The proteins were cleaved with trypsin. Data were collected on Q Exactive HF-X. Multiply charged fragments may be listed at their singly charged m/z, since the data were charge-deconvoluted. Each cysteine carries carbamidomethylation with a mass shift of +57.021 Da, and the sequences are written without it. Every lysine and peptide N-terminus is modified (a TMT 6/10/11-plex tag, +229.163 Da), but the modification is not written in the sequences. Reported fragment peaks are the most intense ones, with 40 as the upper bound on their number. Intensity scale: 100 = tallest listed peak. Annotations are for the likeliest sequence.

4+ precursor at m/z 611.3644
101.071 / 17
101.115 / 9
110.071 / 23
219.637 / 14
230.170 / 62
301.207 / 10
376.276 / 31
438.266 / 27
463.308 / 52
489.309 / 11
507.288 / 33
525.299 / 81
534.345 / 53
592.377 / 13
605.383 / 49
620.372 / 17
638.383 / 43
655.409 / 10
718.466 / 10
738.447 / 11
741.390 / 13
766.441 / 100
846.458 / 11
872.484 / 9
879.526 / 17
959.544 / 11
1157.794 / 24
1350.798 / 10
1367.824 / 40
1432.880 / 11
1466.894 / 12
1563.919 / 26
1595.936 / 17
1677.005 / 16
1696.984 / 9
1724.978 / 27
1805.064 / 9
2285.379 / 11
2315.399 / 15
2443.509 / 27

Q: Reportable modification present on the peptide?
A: The answer is no.

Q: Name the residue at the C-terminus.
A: K, lysine.

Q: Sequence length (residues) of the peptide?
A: 16 residues.

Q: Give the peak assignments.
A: 376.276 y1 +K, 463.308 y2 +S, 534.345 y3 +A, 605.383 y4 +A, 718.466 y5 +I, 1432.880 y9, 1563.919 y10 +M, 1677.005 y11 +I, 1805.064 y12 +Q, 301.207 b1 +A, 438.266 b2 +H, 219.637 b2^2, 525.299 b3 +S, 638.383 b4 +I, 766.441 b5 +Q, 879.526 b6 +I, 1367.824 b8 +MK, 1466.894 b9 +V, 1595.936 b10 +E, 1724.978 b11 +E, 507.288 b3-H2O, 620.372 b4-H2O, 1350.798 b8-NH3, 738.447 a5, 1696.984 a11, 489.309 MK internal, 101.071 Imm-Q, 110.071 Imm-H, 230.170 tag ion

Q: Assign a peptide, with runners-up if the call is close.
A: AHSIQIMKVEEIAASK, probability 99%

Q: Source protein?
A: Large ribosomal subunit protein eL20 (RPL18A, Q02543), residues 121 to 136.